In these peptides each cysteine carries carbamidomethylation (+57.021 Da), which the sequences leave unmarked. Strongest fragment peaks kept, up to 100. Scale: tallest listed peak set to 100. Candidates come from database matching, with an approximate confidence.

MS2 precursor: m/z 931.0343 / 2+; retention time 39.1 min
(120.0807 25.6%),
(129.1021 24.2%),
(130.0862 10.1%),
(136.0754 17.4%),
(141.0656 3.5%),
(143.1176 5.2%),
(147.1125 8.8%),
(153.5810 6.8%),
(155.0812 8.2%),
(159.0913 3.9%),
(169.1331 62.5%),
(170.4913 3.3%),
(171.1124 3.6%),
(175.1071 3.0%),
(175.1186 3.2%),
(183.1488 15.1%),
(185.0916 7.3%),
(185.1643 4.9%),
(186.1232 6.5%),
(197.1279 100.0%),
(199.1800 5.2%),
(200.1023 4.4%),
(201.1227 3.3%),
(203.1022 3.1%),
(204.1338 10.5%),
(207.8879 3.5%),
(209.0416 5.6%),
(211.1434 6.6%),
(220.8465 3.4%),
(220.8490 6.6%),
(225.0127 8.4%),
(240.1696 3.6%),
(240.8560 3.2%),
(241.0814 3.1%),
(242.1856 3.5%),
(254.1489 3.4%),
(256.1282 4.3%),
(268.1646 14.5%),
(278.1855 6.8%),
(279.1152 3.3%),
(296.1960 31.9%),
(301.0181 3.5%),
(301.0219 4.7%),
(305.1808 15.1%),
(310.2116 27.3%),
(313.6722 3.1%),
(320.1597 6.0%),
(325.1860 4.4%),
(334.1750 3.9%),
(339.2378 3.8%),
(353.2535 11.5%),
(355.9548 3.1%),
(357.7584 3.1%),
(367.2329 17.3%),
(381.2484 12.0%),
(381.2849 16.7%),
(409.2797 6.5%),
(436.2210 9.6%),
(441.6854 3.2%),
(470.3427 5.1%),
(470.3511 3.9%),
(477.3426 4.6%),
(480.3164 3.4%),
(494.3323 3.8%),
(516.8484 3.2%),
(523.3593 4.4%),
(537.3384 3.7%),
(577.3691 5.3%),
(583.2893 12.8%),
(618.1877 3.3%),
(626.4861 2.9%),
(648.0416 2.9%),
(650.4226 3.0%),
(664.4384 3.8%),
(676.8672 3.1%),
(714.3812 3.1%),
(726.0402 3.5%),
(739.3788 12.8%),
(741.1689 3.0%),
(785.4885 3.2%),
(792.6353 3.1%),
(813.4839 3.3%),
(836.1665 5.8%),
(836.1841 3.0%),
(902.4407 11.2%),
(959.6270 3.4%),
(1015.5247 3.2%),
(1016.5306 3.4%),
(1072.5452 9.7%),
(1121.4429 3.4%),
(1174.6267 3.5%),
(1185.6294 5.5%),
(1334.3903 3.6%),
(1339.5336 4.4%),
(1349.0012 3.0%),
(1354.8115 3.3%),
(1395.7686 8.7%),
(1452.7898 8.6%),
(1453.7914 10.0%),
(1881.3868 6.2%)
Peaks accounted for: 120.0807 -> Imm-F, 129.1021 -> y1-H2O, 130.0862 -> y1-NH3, 136.0754 -> Imm-Y, 143.1176 -> internal IG-CO, 147.1125 -> y1, 155.0812 -> internal GP, 169.1331 -> a2, 171.1124 -> internal IG, 183.1488 -> internal PI-CO, 186.1232 -> y2-H2O, 197.1279 -> b2, 204.1338 -> y2, 211.1434 -> internal PI, 268.1646 -> internal IGP, 278.1855 -> b3-H2O, 279.1152 -> internal FM, 296.1960 -> b3, 305.1808 -> y3, 310.2116 -> internal PVI, 320.1597 -> internal YGV, 334.1750 -> internal GLY, 367.2329 -> internal PVIG, 381.2484 -> internal IGPI, 381.2849 -> a4, 409.2797 -> b4, 436.2210 -> y4, 494.3323 -> internal PILGL, 577.3691 -> internal PVIGPI, 583.2893 -> y5, 739.3788 -> y7, 902.4407 -> y8, 959.6270 -> b10, 1015.5247 -> y9, 1016.5306 -> y9 isotope, 1072.5452 -> y10, 1185.6294 -> y11, 1395.7686 -> y13, 1452.7898 -> y14, 1453.7914 -> y14 isotope
Sequence: VPVIGPILGLYGVFMTGK
Conf.: 99%
Monoisotopic mass: 1860.0583 Da
Precursor mass error: -2.3 ppm
Precursor neutral mass: 1860.054 Da

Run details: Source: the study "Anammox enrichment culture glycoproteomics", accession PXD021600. Species in the dataset: Candidatus Kuenenia stuttgartensis and Candidatus Brocadia sapporoensis. Proteins were subjected to digestion with trypsin. These are HCD spectra acquired on Q Exactive.